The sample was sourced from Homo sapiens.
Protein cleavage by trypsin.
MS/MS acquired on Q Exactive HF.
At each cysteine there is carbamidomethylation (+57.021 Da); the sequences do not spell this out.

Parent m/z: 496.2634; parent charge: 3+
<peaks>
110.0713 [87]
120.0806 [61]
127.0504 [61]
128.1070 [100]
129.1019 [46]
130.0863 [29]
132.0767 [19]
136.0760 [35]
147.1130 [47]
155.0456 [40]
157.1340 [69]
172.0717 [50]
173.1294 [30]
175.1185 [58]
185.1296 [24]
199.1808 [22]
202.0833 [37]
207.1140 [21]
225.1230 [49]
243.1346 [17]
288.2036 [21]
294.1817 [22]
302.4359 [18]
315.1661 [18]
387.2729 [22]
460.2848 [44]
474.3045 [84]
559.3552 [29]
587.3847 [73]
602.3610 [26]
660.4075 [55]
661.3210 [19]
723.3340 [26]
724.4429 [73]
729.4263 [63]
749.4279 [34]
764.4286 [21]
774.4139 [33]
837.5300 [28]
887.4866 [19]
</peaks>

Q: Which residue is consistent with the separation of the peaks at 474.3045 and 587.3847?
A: The separation is 113.0802, consistent with leucine or isoleucine (L/I) at residue mass 113.0841.

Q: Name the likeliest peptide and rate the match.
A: GNSNNYLHLSVLR
ID confidence: very strong, 99%
Alternatives: n/a

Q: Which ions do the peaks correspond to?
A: 175.12 (y1) | 288.20 (y2) | 387.27 (y3) | 474.30 (y4) | 587.38 (y5) | 724.44 (y6) | 837.53 (y7) | 172.07 (b2) | 155.05 (b2-NH3) | 110.07 (H immonium) | 136.08 (Y immonium)